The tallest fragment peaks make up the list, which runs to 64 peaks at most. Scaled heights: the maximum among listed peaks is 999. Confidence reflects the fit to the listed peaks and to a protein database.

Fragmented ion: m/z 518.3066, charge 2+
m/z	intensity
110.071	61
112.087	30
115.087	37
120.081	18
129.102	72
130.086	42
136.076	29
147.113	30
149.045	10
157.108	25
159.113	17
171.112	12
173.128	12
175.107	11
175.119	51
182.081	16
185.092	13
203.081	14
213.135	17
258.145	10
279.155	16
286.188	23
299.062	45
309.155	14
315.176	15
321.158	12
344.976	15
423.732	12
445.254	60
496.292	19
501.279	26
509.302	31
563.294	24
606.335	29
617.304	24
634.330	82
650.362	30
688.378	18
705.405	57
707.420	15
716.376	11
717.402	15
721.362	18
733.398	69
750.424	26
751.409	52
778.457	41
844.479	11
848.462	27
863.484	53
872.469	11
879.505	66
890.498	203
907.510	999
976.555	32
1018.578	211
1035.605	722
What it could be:
1) RTASFAVRK	secure, 99%
PTMs: none
Chemical formula: C45H78N16O12
Backbone bonds with an ion: 7 of 8
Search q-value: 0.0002
Taxon: Homo sapiens
Observed mass: 1034.599 Da
Annotated peaks: 147.113 = y1; 707.420 = y6; 778.457 = y7; 879.505 = y8; 563.294 = b5; 634.330 = b6; 733.398 = b7; 445.254 = b8++; 129.102 = y1-H2O; 130.086 = y1-NH3; 286.188 = y2-NH3; 617.304 = b6-NH3; 309.155 = b6-NH3++; 716.376 = b7-NH3; 872.469 = b8-NH3; 606.335 = a6; 705.405 = a7; 509.302 = p-H2O++; 1035.605 = p; 112.087 = Imm-R-NH3; 120.081 = Imm-F

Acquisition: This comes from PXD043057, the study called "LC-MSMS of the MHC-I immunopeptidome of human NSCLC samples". The sample derives from Homo sapiens. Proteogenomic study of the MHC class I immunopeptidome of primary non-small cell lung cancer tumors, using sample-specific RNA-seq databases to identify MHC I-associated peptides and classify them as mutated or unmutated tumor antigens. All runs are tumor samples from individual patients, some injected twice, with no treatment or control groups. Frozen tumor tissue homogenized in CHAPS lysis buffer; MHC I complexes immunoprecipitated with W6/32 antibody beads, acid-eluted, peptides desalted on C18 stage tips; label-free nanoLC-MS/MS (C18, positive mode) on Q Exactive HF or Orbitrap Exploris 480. Sample details: material: lung tumor tissue; clinical group: non-small cell lung carcinoma; extract: MHC class I immunoprecipitation (W6/32), eluted peptides. Peptides analyzed as is, no protease digest.